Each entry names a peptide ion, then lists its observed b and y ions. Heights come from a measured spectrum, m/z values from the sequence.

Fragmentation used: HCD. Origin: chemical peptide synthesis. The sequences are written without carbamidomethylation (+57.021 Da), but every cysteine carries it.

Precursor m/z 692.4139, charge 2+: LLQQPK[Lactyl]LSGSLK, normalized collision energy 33
"147.1128","118" <y1> / "227.1754","294" <b2> / "260.1969","49" <y2> / "347.2289","16" <y3> / "355.2340","152" <b3> / "404.2504","51" <y4> / "451.2713","224" <y8^2> / "483.2926","37" <b4> / "491.2824","159" <y5> / "604.3665","138" <y6>
"804.4825","48" <y7> / "901.5353","1000" <y8> / "1029.5939","117" <y9> / "1157.6525","93" <y10>

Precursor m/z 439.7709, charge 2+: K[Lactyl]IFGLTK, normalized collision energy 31
"147.1128","335" <y1> / "248.1605","346" <y2> / "314.2074","158" <b2> / "361.2445","108" <y3> / "366.7182","13" <b6^2> / "418.2660","303" <y4> / "461.2758","29" <b3> / "518.2973","57" <b4> / "565.3344","1000" <y5> / "631.3813","19" <b5>
"678.4185","305" <y6>

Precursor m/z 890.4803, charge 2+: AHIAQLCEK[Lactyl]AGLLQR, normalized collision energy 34
"175.1190","163" <y1> / "209.1033","1000" <b2> / "303.1775","35" <y2> / "322.1874","468" <b3> / "393.2245","107" <b4> / "416.2616","39" <y3> / "521.2831","96" <b5> / "586.3671","99" <y5> / "634.3671","53" <b6> / "657.4042","82" <y6>
"857.5203","99" <y7> / "986.5629","84" <y8>

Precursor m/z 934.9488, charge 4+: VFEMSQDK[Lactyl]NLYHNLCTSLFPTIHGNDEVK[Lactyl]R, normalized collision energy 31
"175.1190","441" <y1> / "247.1441","1000" <b2> / "297.1506","50" <y7^3> / "375.2350","24" <y2> / "376.1867","536" <b3> / "445.2223","411" <y7^2> / "507.2272","25" <b4> / "513.7518","693" <y8^2> / "570.2938","22" <y9^2> / "594.2592","100" <b5>
"603.3461","308" <y4> / "669.3441","934" <y11^2> / "722.3178","31" <b6> / "742.8782","583" <y12^2> / "799.4203","73" <y13^2> / "832.4159","128" <y6> / "837.3447","82" <b7> / "866.7383","34" <b21^3> / "889.4374","647" <y7> / "893.4601","21" <y15^2>
"969.1265","106" <b24^3> / "1026.4963","557" <y8> / "1030.0175","14" <y17^2> / "1037.4608","21" <b8> / "1048.5120","105" <y25^3> / "1077.5227","7" <y26^3> / "1139.5803","17" <y9> / "1240.6281","87" <y10> / "1337.6808","792" <y11> / "1484.7493","127" <y12>
"1597.8333","43" <y13> / "1678.7529","32" <b13> / "1819.3561","48" <y29^2>

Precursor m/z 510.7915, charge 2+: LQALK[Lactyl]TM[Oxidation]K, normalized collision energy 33
"147.1128","98" <y1> / "242.1499","646" <b2> / "294.1482","156" <y2> / "298.1596","11" <y4^2> / "313.1870","234" <b3> / "354.7017","46" <y5^2> / "390.2202","13" <y6^2> / "395.1959","389" <y3> / "426.2711","12" <b4> / "454.2495","15" <y7^2>
"595.3120","270" <y4> / "626.3872","16" <b5> / "708.3961","247" <y5> / "779.4332","1000" <y6> / "874.4703","19" <b7> / "907.4918","94" <y7>

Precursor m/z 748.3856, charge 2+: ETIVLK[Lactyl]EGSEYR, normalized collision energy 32
"175.1190","153" <y1> / "231.0975","398" <b2> / "338.1823","264" <y2> / "344.1816","507" <b3> / "443.2500","330" <b4> / "467.2249","64" <y3> / "470.7222","66" <y7^2> / "527.2642","111" <y8^2> / "554.2569","111" <y4> / "556.3341","36" <b5>
"576.7984","19" <y9^2> / "611.2784","584" <y5> / "633.3405","9" <y10^2> / "740.3210","859" <y6> / "756.4502","25" <b6> / "885.4928","14" <b7> / "940.4371","944" <y7> / "1029.5463","3" <b9> / "1053.5211","1000" <y8> / "1152.5895","524" <y9>
"1265.6736","87" <y10> / "1366.7213","4" <y11>

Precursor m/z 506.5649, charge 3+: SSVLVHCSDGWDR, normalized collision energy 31
"175.0713","436" <b2> / "175.1190","373" <y1> / "274.1397","86" <b3> / "290.1459","61" <y2> / "368.1565","31" <y6^2> / "435.7105","14" <b8^2> / "476.2252","33" <y3> / "516.7012","1000" <y8^2> / "533.2466","286" <y4> / "566.2355","262" <y9^2>
"614.7744","6" <b11^2> / "622.7775","349" <y10^2> / "623.3511","8" <b6> / "648.2736","59" <y5> / "672.3117","212" <y11^2> / "715.8277","119" <y12^2> / "735.3057","329" <y6> / "895.3363","494" <y7> / "1032.3953","192" <y8> / "1131.4636","89" <y9>
"1244.5477","6" <y10>

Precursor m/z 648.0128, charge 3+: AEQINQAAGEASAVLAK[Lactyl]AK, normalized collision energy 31
"147.1128","461" <y1> / "201.0870","400" <b2> / "218.1499","259" <y2> / "301.6972","32" <y5^2> / "329.1456","751" <b3> / "418.2660","550" <y3> / "430.2660","67" <y8^2> / "442.2296","150" <b4> / "489.3031","986" <y4> / "530.3058","23" <y10^2>
"556.2725","186" <b5> / "602.3872","1000" <y5> / "684.3311","251" <b6> / "701.4556","823" <y6> / "755.3682","194" <b7> / "772.4927","220" <y7> / "826.4053","167" <b8> / "859.5247","830" <y8> / "883.4268","21" <b9> / "930.5618","390" <y9>
"1012.4694","87" <b10> / "1083.5065","40" <b11> / "1116.6259","169" <y11> / "1187.6631","41" <y12> / "1241.5757","17" <b13> / "1340.6440","26" <b14>